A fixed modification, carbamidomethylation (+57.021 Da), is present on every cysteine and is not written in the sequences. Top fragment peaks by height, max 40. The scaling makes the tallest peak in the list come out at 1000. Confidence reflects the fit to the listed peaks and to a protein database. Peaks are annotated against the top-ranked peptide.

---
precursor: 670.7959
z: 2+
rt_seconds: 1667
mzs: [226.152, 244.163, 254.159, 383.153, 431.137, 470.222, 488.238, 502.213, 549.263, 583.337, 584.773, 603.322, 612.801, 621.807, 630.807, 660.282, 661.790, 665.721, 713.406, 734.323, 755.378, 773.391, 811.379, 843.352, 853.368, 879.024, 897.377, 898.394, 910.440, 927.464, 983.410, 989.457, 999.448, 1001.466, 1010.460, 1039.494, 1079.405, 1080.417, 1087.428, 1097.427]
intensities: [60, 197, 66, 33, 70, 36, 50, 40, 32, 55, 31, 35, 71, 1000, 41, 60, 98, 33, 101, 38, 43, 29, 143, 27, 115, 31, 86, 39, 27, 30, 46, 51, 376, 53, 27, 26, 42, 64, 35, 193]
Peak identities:
precursor-H3PO4^2 621.807
b9-H3PO4 999.448
y2 244.163
b9 1097.427
b7 853.368
precursor-H2O^2 661.790
b2 254.159
b9-NH3 1080.417
y6 660.282
b5-H3PO4 583.337
y9-H3PO4 989.457
y4 488.238
b7-H3PO4 755.378
b9-H2O 1079.405
y4-H2O 470.222
y9 1087.428
Proposed sequence: RPFLS(ph)GDEDPK - probable
Modifications: phosphorylation on S5; Elemental formula: C55H86N15O22P; Backbone bonds with an ion: 4 of 10; Protein match: Phosphoinositide 3-kinase regulatory subunit 5 (PIK3R5, Q8WYR1); Location: 503-513; Neutral mass: 1339.577 Da; Order not fixed by the main ion series: R1-P2, F3-S5, G6-D7, E8-D9, P10-K11

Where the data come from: Species of origin: Homo sapiens. Proteogenomic study of adenocarcinoma of the esophagogastric junction (AEG), profiling the proteome and phosphoproteome of tumor tissues and paired normal adjacent tissues from 103 untreated patients. Tumor versus normal differences and proteomic subtypes of tumors were examined. Peptides were generated by digestion with trypsin. The spectra were recorded on autoflex.